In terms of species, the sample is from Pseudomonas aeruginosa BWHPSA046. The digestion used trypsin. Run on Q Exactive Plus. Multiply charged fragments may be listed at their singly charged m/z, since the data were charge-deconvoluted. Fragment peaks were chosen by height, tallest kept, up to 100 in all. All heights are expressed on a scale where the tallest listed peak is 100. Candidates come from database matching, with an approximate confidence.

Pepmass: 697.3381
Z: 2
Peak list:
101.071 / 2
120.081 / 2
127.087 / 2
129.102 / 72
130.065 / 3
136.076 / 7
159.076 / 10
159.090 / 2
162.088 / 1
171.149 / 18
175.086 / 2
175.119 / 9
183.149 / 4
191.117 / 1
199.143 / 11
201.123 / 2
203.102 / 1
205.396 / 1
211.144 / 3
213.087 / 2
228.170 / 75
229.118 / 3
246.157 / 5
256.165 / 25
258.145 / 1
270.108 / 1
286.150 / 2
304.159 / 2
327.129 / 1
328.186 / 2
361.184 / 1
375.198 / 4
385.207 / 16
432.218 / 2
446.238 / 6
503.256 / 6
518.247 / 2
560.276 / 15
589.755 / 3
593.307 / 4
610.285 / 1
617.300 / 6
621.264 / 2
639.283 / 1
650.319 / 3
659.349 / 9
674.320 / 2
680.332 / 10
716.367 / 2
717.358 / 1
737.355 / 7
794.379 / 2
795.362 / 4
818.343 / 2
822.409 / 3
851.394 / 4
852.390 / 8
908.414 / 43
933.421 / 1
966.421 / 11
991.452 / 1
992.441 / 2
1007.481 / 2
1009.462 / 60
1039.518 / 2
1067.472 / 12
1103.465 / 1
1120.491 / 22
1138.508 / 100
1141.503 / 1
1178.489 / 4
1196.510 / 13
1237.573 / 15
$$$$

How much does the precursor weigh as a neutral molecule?
Neutral mass = 2 × (m/z − 1.00728) = 1392.662 Da.

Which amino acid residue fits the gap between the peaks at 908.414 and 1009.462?
Subtraction gives 101.048, which matches the residue mass of threonine (T) (101.048).

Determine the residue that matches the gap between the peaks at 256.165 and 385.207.
It works out to 129.042, which fits glutamate (E) (residue mass 129.043).

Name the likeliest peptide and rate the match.
[Carbamidomethyl]-VVETGGNSFAAER
Assignment confidence: 0.85

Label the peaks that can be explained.
120.081 [imm. F] | 129.102 [a1] | 159.076 [TG internal] | 175.119 [y1] | 201.123 [VE-CO internal] | 228.170 [a2] | 229.118 [VE internal] | 256.165 [b2] | 286.150 [y2-H2O] | 304.159 [y2] | 375.198 [y3] | 385.207 [b3] | 446.238 [y4] | 593.307 [y5] | 610.285 [y12-H2O²⁺] | 680.332 [y6] | 794.379 [y7] | 851.394 [y8] | 908.414 [y9] | 991.452 [y10-H2O] | 992.441 [y10-NH3] | 1009.462 [y10] | 1120.491 [y11-H2O] | 1138.508 [y11] | 1237.573 [y12]